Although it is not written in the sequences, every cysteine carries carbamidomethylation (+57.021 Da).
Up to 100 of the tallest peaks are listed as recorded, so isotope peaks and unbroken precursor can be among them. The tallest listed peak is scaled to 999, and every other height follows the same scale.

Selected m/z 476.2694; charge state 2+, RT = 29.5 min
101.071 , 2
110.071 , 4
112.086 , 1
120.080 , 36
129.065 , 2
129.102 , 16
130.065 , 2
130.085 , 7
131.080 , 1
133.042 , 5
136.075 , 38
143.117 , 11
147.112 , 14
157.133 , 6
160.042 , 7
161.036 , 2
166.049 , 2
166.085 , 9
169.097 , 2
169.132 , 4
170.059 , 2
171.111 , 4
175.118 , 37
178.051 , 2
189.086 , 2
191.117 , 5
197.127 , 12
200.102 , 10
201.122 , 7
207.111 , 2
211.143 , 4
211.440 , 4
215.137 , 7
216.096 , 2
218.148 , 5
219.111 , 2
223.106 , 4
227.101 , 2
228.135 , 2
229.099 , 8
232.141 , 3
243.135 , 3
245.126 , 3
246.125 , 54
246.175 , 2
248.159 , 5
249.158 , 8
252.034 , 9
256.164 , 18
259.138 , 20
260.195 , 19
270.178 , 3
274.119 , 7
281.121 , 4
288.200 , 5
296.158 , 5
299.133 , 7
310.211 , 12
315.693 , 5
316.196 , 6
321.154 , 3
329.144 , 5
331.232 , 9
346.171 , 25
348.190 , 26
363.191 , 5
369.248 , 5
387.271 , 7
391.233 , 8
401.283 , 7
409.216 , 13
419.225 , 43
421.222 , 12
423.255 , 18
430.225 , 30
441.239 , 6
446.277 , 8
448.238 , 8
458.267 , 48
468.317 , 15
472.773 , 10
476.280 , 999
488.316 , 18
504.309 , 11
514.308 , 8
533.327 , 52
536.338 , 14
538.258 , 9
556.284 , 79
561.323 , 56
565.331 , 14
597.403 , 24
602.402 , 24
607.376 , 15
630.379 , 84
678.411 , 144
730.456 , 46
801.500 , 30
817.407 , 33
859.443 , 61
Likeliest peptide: CLAALYLK
Probability: 0.99
Modified residues: only the fixed ones; Molecular formula: C44H74N10O11S; Calculated monoisotopic mass: 950.5259 Da; Error: -1.8 ppm; Matched intensity: 18%; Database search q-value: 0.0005; From protein: GST C-terminal domain-containing protein (PPAR00522_LOCUS15399, A0A7S0VA80); Residues: 78-85
Matched peaks: 678.411 -> y6, 246.125 -> a2, 419.225 -> AALY internal, 136.075 -> imm Y, 348.190 -> ALY internal, 260.195 -> y2, 256.164 -> LAA internal, 423.255 -> y3, 129.102 -> y1-H2O, 607.376 -> y5, 147.112 -> y1, 536.338 -> y4, 274.119 -> b2, 130.085 -> y1-NH3, 133.042 -> a1, 369.248 -> LAAL internal

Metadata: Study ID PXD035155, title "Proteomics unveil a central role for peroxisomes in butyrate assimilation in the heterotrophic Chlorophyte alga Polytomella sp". The analysed material came from Polytomella sp. SAG 198.80. The enzyme used for digestion was trypsin. Measured on Q Exactive HF.